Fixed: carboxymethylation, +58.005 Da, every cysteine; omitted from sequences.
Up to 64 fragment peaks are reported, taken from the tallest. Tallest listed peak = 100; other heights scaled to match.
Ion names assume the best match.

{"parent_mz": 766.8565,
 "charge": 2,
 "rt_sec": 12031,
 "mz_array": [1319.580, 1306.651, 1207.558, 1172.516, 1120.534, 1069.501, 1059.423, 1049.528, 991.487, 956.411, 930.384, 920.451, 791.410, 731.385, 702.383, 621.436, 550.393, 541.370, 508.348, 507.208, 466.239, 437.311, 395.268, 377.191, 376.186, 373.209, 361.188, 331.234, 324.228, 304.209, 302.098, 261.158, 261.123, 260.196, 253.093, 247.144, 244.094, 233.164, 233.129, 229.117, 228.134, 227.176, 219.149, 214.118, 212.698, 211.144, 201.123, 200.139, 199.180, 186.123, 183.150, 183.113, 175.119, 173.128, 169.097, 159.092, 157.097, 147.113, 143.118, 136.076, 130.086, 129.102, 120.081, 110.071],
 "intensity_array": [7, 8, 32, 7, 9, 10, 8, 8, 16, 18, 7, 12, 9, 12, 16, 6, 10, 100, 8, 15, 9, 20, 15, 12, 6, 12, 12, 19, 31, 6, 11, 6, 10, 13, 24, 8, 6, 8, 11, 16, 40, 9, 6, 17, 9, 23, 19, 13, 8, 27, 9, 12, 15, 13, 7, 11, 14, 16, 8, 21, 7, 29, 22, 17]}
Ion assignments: 147.11: y1 +K, 930.38: y8, 1059.42: y9 +E, 1172.52: y10 +I, 1319.58: y11 +F, 214.12: b2 +NV, 361.19: b3 +F, 129.10: y1-H2O, 130.09: y1-NH3, 376.19: y7-H2O²⁺, 186.12: a2, 120.08: imm(F)
Sequences that fit:
  NVFIECTGTDFTK: highly likely, 90%
Molecular formula: C67H101N15O24S; Monoisotopic mass: 1531.6865 Da; Explained intensity: 18%; Protein: Phenylalanine--tRNA ligase beta subunit (FARSB, F7HYR5); Location: 250-262; Species: Callithrix jacchus; Stretches of unproven order: N1-V2, C6-T12

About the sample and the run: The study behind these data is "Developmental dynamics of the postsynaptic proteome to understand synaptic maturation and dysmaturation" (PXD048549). Organisms in this study: Callithrix jacchus and Mus musculus. Recorded for this sample: health: normal; time: adult; extract: postsynaptic density fraction. The peptides come from proteins digested with trypsin. Measured on Q Exactive HF-X (HCD).